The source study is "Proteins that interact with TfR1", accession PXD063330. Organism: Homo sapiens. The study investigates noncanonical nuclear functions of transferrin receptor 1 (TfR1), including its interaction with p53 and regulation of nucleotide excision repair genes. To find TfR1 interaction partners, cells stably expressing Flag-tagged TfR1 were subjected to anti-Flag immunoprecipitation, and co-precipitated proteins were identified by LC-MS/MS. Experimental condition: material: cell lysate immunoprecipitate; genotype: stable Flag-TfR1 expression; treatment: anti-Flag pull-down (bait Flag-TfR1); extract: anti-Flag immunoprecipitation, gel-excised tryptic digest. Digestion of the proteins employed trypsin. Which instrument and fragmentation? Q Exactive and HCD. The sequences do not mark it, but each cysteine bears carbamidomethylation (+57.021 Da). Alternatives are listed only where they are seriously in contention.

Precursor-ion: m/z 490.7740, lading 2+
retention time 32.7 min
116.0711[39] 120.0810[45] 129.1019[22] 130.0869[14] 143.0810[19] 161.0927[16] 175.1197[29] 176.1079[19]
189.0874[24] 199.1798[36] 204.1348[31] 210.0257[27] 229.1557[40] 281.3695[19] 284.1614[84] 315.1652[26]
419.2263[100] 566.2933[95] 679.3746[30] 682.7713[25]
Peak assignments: {"120.0810": "imm F", "129.1019": "y1-H2O+", "130.0869": "y1-NH3+", "161.0927": "a2+", "189.0874": "b2+", "204.1348": "y2+", "284.1614": "b3-H2O+", "315.1652": "y3-NH3+", "419.2263": "y4+", "566.2933": "y5+", "679.3746": "y6+"}
First choice: STLLFSQGK
Reliability: 99%
Modifications: none
Formula: C44H73N11O14
Calculated monoisotopic mass: 979.5338 Da
Share of listed intensity explained: 66%
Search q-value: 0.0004
Organism: Homo sapiens
Measured neutral mass: 979.533 Da
Order not shown by the fragments: S1-T2, S6-Q7, G8-K9